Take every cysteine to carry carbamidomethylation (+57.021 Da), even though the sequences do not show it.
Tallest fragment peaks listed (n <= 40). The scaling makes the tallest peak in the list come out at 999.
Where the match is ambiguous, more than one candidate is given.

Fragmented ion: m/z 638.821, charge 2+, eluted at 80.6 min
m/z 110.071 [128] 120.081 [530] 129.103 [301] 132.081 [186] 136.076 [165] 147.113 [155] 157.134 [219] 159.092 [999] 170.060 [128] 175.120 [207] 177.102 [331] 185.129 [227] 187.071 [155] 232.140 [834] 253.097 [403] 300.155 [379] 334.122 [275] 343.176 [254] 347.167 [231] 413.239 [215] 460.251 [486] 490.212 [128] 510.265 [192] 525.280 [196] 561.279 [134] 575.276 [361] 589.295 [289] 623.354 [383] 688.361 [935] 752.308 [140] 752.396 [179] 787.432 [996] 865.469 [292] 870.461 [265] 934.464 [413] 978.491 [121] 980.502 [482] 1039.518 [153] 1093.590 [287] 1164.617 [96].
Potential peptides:
1. GVWM[+15.9949]VLDLN[+0.9840]GR (very high)
Modifications: oxidation on M4 and deamidation on N9
Molecular formula: C56H89N15O17S
Calculated monoisotopic mass: 1275.6282 Da
Peak labels:
m/z 110.071 [128] [?] 120.081 [530] [?] 129.103 [301] [a2] 132.081 [186] [?] 136.076 [165] [?] 147.113 [155] [?] 157.134 [219] [?] 159.092 [999] [imm(W)] 170.060 [128] [?] 175.120 [207] [y1] 177.102 [331] [?] 185.129 [227] [?] 187.071 [155] [?] 232.140 [834] [y2] 253.097 [403] [?] 300.155 [379] [?] 334.122 [275] [WM[+15.9949] internal] 343.176 [254] [b3] 347.167 [231] [y3] 413.239 [215] [?] 460.251 [486] [y4] 490.212 [128] [b4] 510.265 [192] [?] 525.280 [196] [b5-64] 561.279 [134] [?] 575.276 [361] [y5] 589.295 [289] [?] 623.354 [383] [?] 688.361 [935] [y6] 752.308 [140] [?] 752.396 [179] [?] 787.432 [996] [y7] 865.469 [292] [?] 870.461 [265] [?] 934.464 [413] [y8] 978.491 [121] [?] 980.502 [482] [?] 1039.518 [153] [?] 1093.590 [287] [?] 1164.617 [96] [?].

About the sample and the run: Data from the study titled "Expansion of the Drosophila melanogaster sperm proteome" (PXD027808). Sample origin: Drosophila melanogaster. The sample was digested using trypsin. Acquisition instrument: Q Exactive.